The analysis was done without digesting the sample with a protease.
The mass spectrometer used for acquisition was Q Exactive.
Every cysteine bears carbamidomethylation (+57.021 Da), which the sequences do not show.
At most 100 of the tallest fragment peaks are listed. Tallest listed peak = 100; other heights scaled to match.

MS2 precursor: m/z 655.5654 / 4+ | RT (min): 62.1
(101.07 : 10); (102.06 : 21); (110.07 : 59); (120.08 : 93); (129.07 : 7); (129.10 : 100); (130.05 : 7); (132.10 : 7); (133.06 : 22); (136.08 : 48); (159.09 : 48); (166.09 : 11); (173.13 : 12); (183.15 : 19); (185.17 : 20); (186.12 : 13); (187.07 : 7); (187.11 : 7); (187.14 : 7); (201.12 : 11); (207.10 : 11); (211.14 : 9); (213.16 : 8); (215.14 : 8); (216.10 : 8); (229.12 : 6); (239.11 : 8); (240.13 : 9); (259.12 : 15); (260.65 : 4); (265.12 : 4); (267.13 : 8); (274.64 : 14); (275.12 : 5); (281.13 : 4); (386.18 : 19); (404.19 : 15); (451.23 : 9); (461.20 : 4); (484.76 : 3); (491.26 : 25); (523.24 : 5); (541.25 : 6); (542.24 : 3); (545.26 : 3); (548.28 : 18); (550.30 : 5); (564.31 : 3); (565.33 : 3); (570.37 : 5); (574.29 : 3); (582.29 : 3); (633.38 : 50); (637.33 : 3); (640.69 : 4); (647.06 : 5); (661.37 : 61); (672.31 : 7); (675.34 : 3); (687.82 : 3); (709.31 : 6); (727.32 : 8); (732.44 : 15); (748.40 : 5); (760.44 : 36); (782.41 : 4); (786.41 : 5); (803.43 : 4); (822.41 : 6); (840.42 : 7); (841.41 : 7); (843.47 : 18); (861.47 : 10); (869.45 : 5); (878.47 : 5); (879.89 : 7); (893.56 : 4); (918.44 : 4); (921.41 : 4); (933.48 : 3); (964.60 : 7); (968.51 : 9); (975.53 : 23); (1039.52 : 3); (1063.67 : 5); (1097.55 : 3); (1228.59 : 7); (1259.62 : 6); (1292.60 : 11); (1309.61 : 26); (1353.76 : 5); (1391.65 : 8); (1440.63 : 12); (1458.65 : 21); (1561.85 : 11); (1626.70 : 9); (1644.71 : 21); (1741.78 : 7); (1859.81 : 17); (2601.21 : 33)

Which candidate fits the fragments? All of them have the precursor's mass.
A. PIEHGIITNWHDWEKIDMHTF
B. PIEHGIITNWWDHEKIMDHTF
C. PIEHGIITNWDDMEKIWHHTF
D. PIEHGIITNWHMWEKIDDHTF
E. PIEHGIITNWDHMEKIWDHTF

Candidate C: PIEHGIITNWDDMEKIWHHTF.

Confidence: 99%
Peak labels:
120.08	F immonium
110.07	H immonium
159.09	W immonium
760.44	b7
975.53	b9
1644.71	y12
102.06	E immonium
1458.65	y11
386.18	y3-H2O
183.15	a2
843.47	b8-H2O
1859.81	y14
404.19	y3
732.44	a7
1440.63	y11-H2O
166.09	y1
861.47	b8
968.51	y7
1626.70	y12-H2O
211.14	b2
727.32	y5
239.11	int HT
267.13	y2
216.10	int TN
215.14	int IT
1391.65	b12
840.42	y6
672.31	y10++
1228.59	y9
841.41	y20+++
879.89	y13++
187.14	int IT-CO
541.25	y4
1259.62	b11-NH3
822.41	y6-H2O
709.31	y5-H2O
275.12	int HH
523.24	y4-H2O
921.41	y14-H2O++
461.20	int WHH
687.82	b12-NH3++
565.33	int KIWH
574.29	int IWHH
1097.55	y8
484.76	y7++